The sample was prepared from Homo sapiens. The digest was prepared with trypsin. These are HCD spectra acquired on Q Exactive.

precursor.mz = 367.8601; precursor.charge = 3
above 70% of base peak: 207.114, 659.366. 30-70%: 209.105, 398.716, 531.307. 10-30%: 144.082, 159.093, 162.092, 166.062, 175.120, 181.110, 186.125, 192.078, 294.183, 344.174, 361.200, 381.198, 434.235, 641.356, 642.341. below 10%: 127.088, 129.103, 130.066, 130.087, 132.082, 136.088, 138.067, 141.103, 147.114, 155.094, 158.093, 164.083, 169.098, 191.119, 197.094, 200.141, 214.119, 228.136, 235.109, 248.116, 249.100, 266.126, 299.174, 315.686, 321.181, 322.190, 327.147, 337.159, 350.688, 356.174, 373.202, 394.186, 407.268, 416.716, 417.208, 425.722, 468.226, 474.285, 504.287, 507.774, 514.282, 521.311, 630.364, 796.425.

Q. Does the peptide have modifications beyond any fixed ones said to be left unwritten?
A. None.

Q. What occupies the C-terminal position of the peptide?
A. Arginine, i.e. R.

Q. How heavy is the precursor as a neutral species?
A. M = (m/z − 1.00728) × 3 = 1100.558 Da.

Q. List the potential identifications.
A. SFAHQGLWR
Confidence: firm

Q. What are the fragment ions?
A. 158.093 (y1-NH3), 159.093 (Imm-W), 175.120 (y1), 181.110 (internal AH-CO), 207.114 (a2), 209.105 (internal AH), 235.109 (b2), 266.126 (internal HQ), 299.174 (internal QGL), 344.174 (y2-NH3), 356.174 (internal FAH), 361.200 (y2), 394.186 (internal AHQG), 398.716 (y6^2), 425.722 (y7-NH3^2), 434.235 (y7^2), 474.285 (y3), 507.774 (y8^2), 514.282 (y4-NH3), 531.307 (y4), 642.341 (y5-NH3), 659.366 (y5), 796.425 (y6)

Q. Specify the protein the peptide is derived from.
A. Lens fiber membrane intrinsic protein (LIM2, P55344), residues 36 to 44.

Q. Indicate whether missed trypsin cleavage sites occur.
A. No site was missed.